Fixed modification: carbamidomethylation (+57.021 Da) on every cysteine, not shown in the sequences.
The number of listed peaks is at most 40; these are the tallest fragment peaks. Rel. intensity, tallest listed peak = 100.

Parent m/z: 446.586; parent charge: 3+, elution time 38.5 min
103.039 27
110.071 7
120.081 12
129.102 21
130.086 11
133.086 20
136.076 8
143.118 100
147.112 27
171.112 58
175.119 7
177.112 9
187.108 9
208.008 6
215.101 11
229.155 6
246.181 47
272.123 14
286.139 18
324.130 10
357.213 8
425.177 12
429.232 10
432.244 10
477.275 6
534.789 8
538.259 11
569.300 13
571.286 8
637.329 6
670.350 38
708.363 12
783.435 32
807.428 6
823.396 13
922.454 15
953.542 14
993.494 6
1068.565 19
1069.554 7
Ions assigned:
147.11 → y1
246.18 → y2
432.24 → y4
569.30 → y5
670.35 → y6
783.44 → y7
953.54 → y9
477.28 → y9^2
1068.57 → y10
534.79 → y10^2
171.11 → b2
129.10 → y1-H2O
130.09 → y1-NH3
229.16 → y2-NH3
143.12 → a2
187.11 → internal VD-CO
215.10 → internal VD
272.12 → internal VDG
286.14 → internal AVD
324.13 → internal HAD
425.18 → internal THAD
110.07 → imm(H)
Rank 1: VAVDGLLTHADVK
Confidence: high, 99%
Alternatives: none found
Chemical formula: C59H100N16O19; Explained intensity: 72%; Backbone bonds with an ion: 9 of 12; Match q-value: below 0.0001; Protein: methylmalonate-semialdehyde dehydrogenase (CoA acylating) (RAM_34045, A0A9R0P2Q7); Protein positions: 208-220; Organism: Amycolatopsis mediterranei; Precursor neutral mass: 1336.736 Da; Stretches of unproven order: V1-A2, G5-L6, A10-D11

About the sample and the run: Sample source (organism): Amycolatopsis mediterranei S699. Recorded for this sample: material: cells. Proteins were proteolysed with trypsin. The mass spectrometer used for acquisition was Q Exactive.